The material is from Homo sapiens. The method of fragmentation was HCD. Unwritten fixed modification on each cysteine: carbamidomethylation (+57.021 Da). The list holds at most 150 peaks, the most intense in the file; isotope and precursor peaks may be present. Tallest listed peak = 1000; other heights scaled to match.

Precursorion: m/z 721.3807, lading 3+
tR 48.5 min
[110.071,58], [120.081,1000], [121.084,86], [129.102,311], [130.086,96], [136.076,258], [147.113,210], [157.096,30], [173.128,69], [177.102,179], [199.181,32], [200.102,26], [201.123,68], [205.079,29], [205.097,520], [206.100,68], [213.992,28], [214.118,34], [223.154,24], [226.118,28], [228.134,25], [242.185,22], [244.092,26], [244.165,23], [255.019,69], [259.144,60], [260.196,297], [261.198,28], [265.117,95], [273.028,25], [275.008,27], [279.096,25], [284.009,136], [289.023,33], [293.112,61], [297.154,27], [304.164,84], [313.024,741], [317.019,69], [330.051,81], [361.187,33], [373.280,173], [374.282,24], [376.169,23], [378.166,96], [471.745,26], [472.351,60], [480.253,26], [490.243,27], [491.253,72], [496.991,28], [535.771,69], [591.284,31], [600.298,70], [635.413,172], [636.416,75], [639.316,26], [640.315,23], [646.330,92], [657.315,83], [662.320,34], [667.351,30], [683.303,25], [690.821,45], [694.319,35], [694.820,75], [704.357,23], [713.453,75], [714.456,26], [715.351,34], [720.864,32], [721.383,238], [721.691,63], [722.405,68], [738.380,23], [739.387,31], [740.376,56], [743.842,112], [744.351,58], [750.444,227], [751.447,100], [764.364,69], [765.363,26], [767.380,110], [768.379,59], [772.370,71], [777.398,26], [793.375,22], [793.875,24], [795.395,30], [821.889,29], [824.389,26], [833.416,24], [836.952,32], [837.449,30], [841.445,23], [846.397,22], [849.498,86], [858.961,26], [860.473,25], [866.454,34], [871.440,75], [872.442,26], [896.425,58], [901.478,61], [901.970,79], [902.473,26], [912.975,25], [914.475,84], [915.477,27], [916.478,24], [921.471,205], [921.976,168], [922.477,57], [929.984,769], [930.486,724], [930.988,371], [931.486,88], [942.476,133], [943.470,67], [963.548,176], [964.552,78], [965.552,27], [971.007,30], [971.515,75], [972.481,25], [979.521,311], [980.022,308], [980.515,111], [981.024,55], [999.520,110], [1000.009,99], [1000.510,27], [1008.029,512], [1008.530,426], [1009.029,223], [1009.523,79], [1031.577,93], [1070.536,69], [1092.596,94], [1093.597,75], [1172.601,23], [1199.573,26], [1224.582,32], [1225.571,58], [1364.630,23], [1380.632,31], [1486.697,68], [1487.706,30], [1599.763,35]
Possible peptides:
#1 FGVGERPQAQENVDYVILK (0.99)
Modifications: none
Molecular formula: C97H152N26O30
Error: +1.6 ppm
Explained intensity: 71%
Backbone bonds with an ion: 17 of 18
Protein: B-cell receptor CD22 (CD22, P20273)
Protein positions: 828-846
Species: Homo sapiens
Neutral mass: 2161.120 Da
Order not fixed by the main ion series: P7-Q8
Peaks accounted for:
- 147.11: y1 +K
- 260.20: y2 +L
- 373.28: y3 +I
- 472.35: y4 +V
- 635.41: y5 +Y
- 750.44: y6 +D
- 849.50: y7 +V
- 963.55: y8 +N
- 1092.60: y9 +E
- 836.95: y14^2
- 901.48: y15^2 +E
- 929.98: y16^2 +G
- 979.52: y17^2 +V
- 1008.03: y18^2 +G
- 205.10: b2 +FG
- 304.16: b3 +V
- 361.19: b4 +G
- 646.33: b6 +ER
- 871.44: b8 +PQ
- 942.48: b9 +A
- 471.75: b9^2
- 1070.54: b10 +Q
- 535.77: b10^2
- 1199.57: b11 +E
- 600.30: b11^2
- 657.32: b12^2 +N
- 764.36: b14^2 +VD
- 129.10: y1-H2O
- 130.09: y1-NH3
- 242.19: y2-H2O
- 921.47: y16-NH3^2
- 971.01: y17-NH3^2
- 591.28: b11-H2O^2
- 1000.01: b18-NH3^2
- 177.10: a2
- 721.38: parent^3
- 157.10: GV internal
- 200.10: QA internal
- 214.12: NV internal
- 226.12: PQ internal
- 244.09: EN internal
- 279.10: DY internal
- 297.15: PQA internal
- 378.17: VDY internal
- 491.25: DYVI internal
- 120.08: Imm-F
- 136.08: Imm-Y
- 121.08: Imm-F isotope
- 206.10: b2 isotope
- 261.20: y2 isotope
- 374.28: y3 isotope
- 636.42: y5 isotope
- 751.45: y6 isotope
- 837.45: y14^2 isotope
- 872.44: b8 isotope
- 921.98: y16-NH3^2 isotope
- 922.48: y16-NH3^2 2nd isotope
- 930.49: y16^2 isotope
- 930.99: y16^2 2nd isotope
- 931.49: y16^2 3rd isotope
- 964.55: y8 isotope
- 965.55: y8 2nd isotope
- 980.02: y17^2 isotope
- 980.52: y17^2 2nd isotope
- 981.02: y17^2 3rd isotope
- 1000.51: b18-NH3^2 isotope
- 1008.53: y18^2 isotope
- 1009.03: y18^2 2nd isotope
- 1009.52: y18^2 3rd isotope
- 1093.60: y9 isotope